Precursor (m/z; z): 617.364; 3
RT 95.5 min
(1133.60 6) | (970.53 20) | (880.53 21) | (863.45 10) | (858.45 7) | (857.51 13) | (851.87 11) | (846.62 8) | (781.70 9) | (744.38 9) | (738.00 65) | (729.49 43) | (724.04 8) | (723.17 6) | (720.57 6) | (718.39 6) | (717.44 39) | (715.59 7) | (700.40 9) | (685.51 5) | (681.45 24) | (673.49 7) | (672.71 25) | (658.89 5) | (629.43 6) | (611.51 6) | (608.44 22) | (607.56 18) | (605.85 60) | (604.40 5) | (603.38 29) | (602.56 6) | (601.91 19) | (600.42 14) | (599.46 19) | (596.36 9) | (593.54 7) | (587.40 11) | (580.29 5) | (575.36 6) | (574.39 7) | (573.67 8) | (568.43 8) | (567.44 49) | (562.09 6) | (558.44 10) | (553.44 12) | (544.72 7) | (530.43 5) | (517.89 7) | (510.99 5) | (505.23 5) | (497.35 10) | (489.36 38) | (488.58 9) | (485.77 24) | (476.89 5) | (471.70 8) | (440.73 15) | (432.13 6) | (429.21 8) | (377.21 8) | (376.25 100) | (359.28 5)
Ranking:
1. GDK(tmt)VDILYNNIK(tmt) 99%
Formula: C78[13C]8H142N18[15N]2O24 | Calculated mass: 1849.0715 Da | Share of listed intensity explained: 55% | Bond coverage: 9 of 11 | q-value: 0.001 | Protein: FACT complex subunit SPT16 (SUPT16H, Q9Y5B9) | Location: 694-705 | Stretches of unproven order: G1-K3
Peaks accounted for:
376.25: y1
738.00: b11^2
567.44: b8^2
717.44: y4
489.36: y2
603.38: y3
485.77: b7^2
681.45: b10^2
880.53: y5
970.53: b7
440.73: y5^2
857.51: b6
558.44: b8-18^2
863.45: y5-17
497.35: y6^2
700.40: y4-17
744.38: b5
429.21: b6^2
377.21: y1 iso1
858.45: b6 iso1
718.39: y4 iso1
629.43: b4
1133.60: b8
476.89: b7-18^2
530.43: b3
604.40: y3 iso1

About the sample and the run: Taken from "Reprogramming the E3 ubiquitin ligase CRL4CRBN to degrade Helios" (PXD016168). Species of origin: Homo sapiens. The sample: run type: fraction series; strain: Jurkat; material: cells; health: T-cell acute lymphoblastic leukemia cell line; time: 4 hours; tmt channels: vehicle (DMSO) x3, ALV1 1 µM, ALV2 1 µM; fraction: 5. enzyme=trypsin. Tandem mass spectra were obtained on Orbitrap Fusion Lumos by means of CID fragmentation. The fragment scans are low resolution (about ±0.5 m/z).